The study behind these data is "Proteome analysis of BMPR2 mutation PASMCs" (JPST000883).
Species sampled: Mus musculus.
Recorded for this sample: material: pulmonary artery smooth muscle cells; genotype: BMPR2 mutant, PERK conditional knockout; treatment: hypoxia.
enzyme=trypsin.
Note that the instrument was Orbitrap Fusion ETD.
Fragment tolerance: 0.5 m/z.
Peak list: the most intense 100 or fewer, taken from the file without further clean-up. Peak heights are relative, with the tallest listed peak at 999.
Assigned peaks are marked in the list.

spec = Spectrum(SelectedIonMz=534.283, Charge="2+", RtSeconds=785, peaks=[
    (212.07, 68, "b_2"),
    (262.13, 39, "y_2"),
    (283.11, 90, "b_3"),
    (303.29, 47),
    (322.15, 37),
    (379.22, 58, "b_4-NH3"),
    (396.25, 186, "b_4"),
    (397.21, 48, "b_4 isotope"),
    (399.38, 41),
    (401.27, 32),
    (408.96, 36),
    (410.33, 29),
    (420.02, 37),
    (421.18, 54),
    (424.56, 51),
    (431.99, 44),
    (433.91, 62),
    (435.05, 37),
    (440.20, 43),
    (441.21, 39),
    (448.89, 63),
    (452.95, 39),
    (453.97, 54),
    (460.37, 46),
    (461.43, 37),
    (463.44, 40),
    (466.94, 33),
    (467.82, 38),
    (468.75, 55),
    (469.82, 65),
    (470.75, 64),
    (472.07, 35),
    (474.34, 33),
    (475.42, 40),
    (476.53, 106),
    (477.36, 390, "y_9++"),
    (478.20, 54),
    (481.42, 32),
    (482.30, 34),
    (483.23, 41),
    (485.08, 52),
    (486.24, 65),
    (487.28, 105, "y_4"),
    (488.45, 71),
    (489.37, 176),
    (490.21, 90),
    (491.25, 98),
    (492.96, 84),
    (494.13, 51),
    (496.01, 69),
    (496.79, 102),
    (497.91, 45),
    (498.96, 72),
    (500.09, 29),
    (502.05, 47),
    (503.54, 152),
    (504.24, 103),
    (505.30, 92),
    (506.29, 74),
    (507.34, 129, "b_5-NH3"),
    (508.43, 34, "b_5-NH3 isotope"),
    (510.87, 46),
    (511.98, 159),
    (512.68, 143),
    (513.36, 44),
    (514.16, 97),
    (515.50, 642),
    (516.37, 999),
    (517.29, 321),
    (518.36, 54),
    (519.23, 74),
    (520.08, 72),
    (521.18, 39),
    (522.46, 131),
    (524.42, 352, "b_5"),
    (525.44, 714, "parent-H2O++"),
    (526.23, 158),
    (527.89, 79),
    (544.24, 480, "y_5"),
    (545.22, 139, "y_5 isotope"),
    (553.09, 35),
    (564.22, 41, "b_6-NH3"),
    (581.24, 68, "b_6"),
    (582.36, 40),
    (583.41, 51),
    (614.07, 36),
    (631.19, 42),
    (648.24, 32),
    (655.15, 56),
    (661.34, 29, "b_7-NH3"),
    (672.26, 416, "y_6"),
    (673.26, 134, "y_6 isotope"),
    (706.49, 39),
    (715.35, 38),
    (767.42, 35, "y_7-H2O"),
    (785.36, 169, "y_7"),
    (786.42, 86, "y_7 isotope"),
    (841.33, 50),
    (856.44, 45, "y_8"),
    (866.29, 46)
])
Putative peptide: NPALQGPQSR (99%)
Calculated mass: 1066.5520 Da
Bonds covered: 7 of 9
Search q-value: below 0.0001
Observed mass: 1066.551 Da